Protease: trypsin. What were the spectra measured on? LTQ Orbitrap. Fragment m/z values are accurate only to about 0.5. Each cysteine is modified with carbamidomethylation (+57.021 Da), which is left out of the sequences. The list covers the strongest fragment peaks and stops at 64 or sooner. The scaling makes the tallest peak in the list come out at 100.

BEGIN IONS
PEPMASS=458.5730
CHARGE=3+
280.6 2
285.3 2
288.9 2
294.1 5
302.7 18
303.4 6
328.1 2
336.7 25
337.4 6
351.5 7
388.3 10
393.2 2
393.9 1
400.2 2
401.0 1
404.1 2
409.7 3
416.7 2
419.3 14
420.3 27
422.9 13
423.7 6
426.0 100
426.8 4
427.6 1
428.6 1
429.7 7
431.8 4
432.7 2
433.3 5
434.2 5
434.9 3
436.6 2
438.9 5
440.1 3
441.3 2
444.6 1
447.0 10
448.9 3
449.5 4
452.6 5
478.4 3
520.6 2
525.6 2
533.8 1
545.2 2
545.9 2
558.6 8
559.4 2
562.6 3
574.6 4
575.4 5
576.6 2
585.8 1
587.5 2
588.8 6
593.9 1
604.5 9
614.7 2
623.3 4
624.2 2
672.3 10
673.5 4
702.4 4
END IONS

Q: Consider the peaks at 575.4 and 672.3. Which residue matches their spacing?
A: Delta = 96.9; match: proline (P) (residue mass 97.1).

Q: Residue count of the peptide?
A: Number of residues: 12.

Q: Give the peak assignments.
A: 302.7 [b5-98(2+)], 336.7 [y7(2+)], 419.3 [y4], 426.0 [p-98(3+)], 575.4 [y6], 576.6 [y6 iso1], 604.5 [b5-98], 623.3 [y11(2+)], 672.3 [y7], 673.5 [y7 iso1], 702.4 [b5]

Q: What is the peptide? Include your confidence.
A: {"KRHS(+79.97)LPGVTNGK": "confident"}

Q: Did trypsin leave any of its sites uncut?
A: 2 missed, following K1 and R2.

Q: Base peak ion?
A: mz=426.0; ion=p-98(3+); description=the whole peptide after loss of phosphoric acid

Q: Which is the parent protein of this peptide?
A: Protein IQ-DOMAIN 32 (IQD32, Q9FXI5), residues 759 to 770; it is shared, with other genes numbering 2.